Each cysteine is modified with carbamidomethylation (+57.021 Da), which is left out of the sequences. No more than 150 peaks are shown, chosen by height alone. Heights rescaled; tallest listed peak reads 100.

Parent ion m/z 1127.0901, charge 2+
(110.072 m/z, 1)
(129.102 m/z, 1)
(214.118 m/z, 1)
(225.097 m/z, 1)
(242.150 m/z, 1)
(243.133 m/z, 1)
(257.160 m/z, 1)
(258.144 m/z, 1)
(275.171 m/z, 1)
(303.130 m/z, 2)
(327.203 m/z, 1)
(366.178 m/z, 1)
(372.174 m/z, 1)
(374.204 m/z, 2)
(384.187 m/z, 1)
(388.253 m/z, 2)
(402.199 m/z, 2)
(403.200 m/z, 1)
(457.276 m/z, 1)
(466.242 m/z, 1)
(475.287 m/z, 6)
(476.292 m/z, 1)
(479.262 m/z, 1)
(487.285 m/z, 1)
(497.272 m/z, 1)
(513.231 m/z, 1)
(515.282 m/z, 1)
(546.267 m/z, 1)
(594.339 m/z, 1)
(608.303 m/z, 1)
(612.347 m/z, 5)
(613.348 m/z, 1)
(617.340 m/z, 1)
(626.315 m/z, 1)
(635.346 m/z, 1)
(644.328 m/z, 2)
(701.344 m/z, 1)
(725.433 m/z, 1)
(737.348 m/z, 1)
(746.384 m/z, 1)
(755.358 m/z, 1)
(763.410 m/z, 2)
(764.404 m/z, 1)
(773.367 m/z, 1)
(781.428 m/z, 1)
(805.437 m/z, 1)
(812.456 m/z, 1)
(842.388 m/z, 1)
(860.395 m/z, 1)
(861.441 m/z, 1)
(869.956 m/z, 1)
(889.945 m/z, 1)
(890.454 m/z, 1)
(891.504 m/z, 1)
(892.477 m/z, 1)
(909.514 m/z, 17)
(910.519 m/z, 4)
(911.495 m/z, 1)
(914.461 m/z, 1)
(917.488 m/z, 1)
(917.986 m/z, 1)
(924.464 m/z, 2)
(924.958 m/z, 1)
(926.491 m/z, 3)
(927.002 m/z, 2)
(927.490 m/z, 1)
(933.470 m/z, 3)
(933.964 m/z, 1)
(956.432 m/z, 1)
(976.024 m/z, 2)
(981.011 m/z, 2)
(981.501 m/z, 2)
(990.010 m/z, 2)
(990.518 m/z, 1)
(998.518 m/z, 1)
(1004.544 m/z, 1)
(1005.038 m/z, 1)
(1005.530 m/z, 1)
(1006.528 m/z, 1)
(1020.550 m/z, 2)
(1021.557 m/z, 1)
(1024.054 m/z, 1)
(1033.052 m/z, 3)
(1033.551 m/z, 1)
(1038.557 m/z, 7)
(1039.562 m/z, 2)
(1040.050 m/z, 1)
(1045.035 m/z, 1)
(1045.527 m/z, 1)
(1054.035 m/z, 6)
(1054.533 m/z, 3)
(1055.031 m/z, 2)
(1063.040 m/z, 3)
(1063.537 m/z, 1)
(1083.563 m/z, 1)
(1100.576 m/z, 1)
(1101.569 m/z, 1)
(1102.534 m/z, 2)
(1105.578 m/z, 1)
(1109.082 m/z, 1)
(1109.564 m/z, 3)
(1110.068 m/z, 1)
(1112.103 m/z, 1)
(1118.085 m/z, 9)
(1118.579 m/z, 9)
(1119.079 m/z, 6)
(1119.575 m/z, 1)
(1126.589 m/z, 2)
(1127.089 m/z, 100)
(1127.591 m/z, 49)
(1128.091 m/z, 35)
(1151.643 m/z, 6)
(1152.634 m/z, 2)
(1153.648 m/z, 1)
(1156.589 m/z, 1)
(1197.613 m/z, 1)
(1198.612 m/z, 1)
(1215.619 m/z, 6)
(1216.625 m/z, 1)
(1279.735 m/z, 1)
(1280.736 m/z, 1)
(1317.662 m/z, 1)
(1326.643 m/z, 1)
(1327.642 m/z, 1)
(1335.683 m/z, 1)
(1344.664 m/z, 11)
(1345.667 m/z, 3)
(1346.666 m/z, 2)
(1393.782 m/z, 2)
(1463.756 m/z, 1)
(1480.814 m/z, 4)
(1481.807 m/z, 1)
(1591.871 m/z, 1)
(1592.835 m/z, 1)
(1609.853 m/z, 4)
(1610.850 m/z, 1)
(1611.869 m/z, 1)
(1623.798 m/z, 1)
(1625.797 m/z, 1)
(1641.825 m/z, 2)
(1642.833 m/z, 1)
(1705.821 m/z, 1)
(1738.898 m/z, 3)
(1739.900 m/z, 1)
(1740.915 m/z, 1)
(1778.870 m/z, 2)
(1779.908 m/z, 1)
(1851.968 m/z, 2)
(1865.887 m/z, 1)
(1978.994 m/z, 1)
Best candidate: STGGVLEESNKIEPSLHSLQK - 0.99
Modified residues: none
Molecular formula: C96H161N27O35
Cleavages seen: 20 of 20
Organism: Homo sapiens
Observed mass: 2252.166 Da
Residues whose order the peaks leave open: none
Peaks accounted for: 110.072 imm. H | 129.102 y1-H2O | 214.118 GGV internal | 225.097 HS internal | 242.150 LQ internal | 243.133 LE internal | 257.160 y2-H2O | 258.144 y2-NH3 | 275.171 y2 | 303.130 b4 | 327.203 GGVL internal | 372.174 LEE internal | 374.204 a5 | 384.187 b5-H2O | 388.253 y3 | 402.199 b5 | 403.200 b5 isotope | 457.276 y4-H2O | 466.242 HSLQ internal | 475.287 y4 | 476.292 y4 isotope | 487.285 a6 | 497.272 b6-H2O | 515.282 b6 | 594.339 y5-H2O | 608.303 b12++ | 612.347 y5 | 613.348 y5 isotope | 626.315 b7-H2O | 635.346 PSLHSL internal | 644.328 b7 | 725.433 y6 | 755.358 b8-H2O | 773.367 b8 | 805.437 y14++ | 812.456 y7 | 842.388 b9-H2O | 860.395 b9 | 861.441 y15-NH3++ | 869.956 y15++ | 889.945 b17++ | 890.454 b17++ isotope | 891.504 y8-H2O | 892.477 y8-NH3 | 909.514 y8 | 910.519 y8 isotope | 917.488 y16-H2O++ | 917.986 y16-NH3++ | 924.464 b18-H2O++ | 926.491 y16++ | 933.470 b18++ | 933.964 b18++ isotope | 956.432 b10-H2O | 976.024 y17++ | 981.011 b19-H2O++ | 990.010 b19++ | 990.518 b19++ isotope | 1004.544 y18++ | 1005.038 y18++ isotope | 1020.550 y9-H2O | 1021.557 y9-H2O isotope | 1024.054 y19-H2O++ | 1033.052 y19++ | 1033.551 y19++ isotope | 1038.557 y9 | 1039.562 y9 isotope | 1045.035 b20-H2O++ | 1054.035 b20++ | 1054.533 b20++ isotope | 1055.031 b20++ 2nd isotope | 1083.563 y20++ | 1102.534 b11 | 1118.085 p-H2O++ | 1118.579 p-H2O++ isotope | 1119.079 p-H2O++ 2nd isotope | 1119.575 p-H2O++ 3rd isotope | 1127.089 p++ | 1127.591 p++ isotope | 1128.091 p++ 2nd isotope | 1151.643 y10 | 1197.613 b12-H2O | 1198.612 b12-H2O isotope | 1215.619 b12 | 1216.625 b12 isotope | 1279.735 y11 | 1280.736 y11 isotope | 1326.643 b13-H2O | 1327.642 b13-NH3 | 1344.664 b13 | 1345.667 b13 isotope | 1346.666 b13 2nd isotope | 1393.782 y12 | 1463.756 y13-NH3 | 1480.814 y13 | 1481.807 y13 isotope | 1591.871 y14-H2O | 1592.835 y14-NH3 | 1609.853 y14 | 1610.850 y14 isotope | 1623.798 b16-H2O | 1641.825 b16 | 1642.833 b16 isotope | 1738.898 y15 | 1739.900 y15 isotope | 1740.915 y15 2nd isotope | 1778.870 b17 | 1851.968 y16 | 1865.887 b18 | 1978.994 b19

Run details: The sample material stems from Homo sapiens. For these spectra the fragmentation method was HCD.